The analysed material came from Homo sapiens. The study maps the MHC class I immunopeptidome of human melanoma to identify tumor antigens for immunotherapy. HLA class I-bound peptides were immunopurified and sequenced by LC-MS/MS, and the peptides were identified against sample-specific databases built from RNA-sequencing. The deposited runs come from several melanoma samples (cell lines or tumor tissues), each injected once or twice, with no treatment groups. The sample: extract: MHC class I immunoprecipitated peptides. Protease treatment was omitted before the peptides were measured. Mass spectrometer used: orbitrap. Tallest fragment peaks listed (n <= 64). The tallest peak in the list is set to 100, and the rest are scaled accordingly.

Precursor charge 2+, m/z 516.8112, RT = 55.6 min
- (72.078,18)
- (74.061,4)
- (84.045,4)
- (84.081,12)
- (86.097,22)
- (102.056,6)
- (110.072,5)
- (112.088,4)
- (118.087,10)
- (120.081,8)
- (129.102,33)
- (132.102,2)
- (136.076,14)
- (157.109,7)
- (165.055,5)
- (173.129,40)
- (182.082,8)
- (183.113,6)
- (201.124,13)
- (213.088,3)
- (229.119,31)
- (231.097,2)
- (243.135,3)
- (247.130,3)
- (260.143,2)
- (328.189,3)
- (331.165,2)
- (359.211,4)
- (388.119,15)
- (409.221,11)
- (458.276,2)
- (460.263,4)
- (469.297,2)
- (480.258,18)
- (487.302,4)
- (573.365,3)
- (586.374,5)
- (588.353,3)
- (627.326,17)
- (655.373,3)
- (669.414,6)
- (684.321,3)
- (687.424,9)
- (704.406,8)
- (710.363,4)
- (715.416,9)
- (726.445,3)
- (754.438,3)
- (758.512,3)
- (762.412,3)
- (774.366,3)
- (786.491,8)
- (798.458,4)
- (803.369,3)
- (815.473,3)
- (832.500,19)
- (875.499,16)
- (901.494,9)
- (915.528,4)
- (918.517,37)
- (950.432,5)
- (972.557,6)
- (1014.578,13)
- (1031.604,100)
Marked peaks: 84.045: immonium E-18 | 84.081: immonium K-17 | 86.097: immonium L/I | 102.056: immonium E | 118.087: y1 | 173.129: a2 | 183.113: b2-18 | 201.124: b2 | 229.119: y2-18 | 247.130: y2 | 328.189: y3-18 | 359.211: MKV internal | 458.276: b8^2 | 460.263: b4 | 573.365: y5 | 588.353: b5 | 669.414: b6-18 | 687.424: b6 | 704.406: y6 | 786.491: b7 | 815.473: y7-17 | 832.500: y7 | 915.528: b8
Peptide candidates:
1. SLKMKVVEV (near certain, 99%)
Error: +2.8 ppm | Explained intensity: 35% | Bonds covered: 7 of 8 | From protein: Fatty acid synthase (FASN, P49327) | Species: Homo sapiens | Observed mass: 1031.608 Da